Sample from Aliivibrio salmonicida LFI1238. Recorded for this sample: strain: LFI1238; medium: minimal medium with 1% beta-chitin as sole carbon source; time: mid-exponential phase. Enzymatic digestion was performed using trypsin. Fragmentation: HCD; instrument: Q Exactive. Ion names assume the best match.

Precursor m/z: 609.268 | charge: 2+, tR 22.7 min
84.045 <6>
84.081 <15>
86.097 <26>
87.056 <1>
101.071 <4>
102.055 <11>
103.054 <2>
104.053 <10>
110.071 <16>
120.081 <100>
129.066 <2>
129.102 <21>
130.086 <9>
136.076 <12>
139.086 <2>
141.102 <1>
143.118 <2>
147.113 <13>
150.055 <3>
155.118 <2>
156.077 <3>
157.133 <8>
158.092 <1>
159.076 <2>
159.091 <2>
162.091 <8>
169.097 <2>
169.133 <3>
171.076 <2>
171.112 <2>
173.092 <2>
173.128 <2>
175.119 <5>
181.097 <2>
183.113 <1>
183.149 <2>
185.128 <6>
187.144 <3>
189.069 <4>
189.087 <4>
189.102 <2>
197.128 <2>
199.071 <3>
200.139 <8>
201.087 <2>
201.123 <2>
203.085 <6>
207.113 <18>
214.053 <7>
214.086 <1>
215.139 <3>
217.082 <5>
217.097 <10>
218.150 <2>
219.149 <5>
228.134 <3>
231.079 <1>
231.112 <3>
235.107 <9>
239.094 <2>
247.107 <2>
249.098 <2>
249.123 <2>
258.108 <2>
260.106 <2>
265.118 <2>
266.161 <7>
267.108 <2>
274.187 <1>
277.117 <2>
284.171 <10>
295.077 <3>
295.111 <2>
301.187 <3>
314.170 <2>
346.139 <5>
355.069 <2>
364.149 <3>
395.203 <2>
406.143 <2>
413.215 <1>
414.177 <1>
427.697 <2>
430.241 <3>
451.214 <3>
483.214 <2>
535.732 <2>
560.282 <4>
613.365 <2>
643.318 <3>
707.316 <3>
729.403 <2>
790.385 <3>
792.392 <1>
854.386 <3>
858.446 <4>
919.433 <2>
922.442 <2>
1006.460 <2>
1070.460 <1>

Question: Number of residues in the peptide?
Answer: 9 amino acid residues.

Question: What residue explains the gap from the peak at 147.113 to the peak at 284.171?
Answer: Difference 137.058, in line with histidine (H) (residue mass 137.059).

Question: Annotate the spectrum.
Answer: 84.05 (immonium E-H2O) | 84.08 (immonium K-NH3) | 102.06 (immonium E) | 104.05 (immonium M) | 110.07 (immonium H) | 120.08 (immonium F) | 129.10 (y1-H2O) | 130.09 (y1-NH3) | 147.11 (y1) | 189.09 (int. SE-CO) | 199.07 (int. SE-H2O) | 207.11 (a2) | 217.08 (int. SE) | 217.10 (b2-H2O) | 235.11 (b2) | 249.10 (int. EH-H2O) | 249.12 (int. EF-CO) | 266.16 (y2-H2O) | 267.11 (int. EH) | 277.12 (int. EF) | 284.17 (y2) | 295.11 (int. FM(+15.99)) | 346.14 (b3-H2O) | 364.15 (b3) | 395.20 (y3-H2O) | 413.22 (y3) | 414.18 (int. FEH) | 427.70 (y6++) | 483.21 (y7-H2O++) | 535.73 (y8++) | 560.28 (y4) | 643.32 (y5-CH4SO) | 707.32 (y5) | 790.39 (y6-CH4SO) | 854.39 (y6) | 919.43 (y7-CH4SO) | 1006.46 (y8-CH4SO) | 1070.46 (y8)

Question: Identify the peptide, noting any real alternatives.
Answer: {"FSEFM(+15.99)FEHK": "99%"}